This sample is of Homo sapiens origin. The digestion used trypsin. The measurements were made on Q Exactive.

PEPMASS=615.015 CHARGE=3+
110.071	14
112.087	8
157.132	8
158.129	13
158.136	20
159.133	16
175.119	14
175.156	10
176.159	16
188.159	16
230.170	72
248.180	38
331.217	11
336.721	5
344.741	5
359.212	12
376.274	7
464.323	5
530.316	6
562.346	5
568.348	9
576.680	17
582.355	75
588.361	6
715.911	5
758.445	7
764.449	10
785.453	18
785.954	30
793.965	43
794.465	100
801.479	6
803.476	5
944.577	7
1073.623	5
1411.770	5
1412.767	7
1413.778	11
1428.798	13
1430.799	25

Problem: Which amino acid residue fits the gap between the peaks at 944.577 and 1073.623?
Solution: With a residue mass of 129.043, glutamate (E) matches the gap of 129.046.

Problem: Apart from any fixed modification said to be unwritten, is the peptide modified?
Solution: Yes. What should be reported: a TMT 6/10/11-plex tag on the N-terminus, a TMT 6/10/11-plex tag on K2, a TMT 6/10/11-plex tag on K6 and phosphorylation on S8.

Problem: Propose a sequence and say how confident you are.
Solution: (+229.16)-EK(+229.16)VEEK(+229.16)AS(+79.97)R [secure, 99%]

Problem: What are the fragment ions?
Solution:
112.087  imm R-17
175.119  y1
230.170  intact tag
331.217  a1
336.721  y4-98^2
359.212  b1
582.355  precursor-98^3
801.479  y5-98
944.577  b4
1073.623  b5

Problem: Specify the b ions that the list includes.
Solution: b1, b4 and b5.

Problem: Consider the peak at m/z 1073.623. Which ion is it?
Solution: Peak m/z 1073.623 -> b5: the first 5 residues (EKVEE), charge 1+.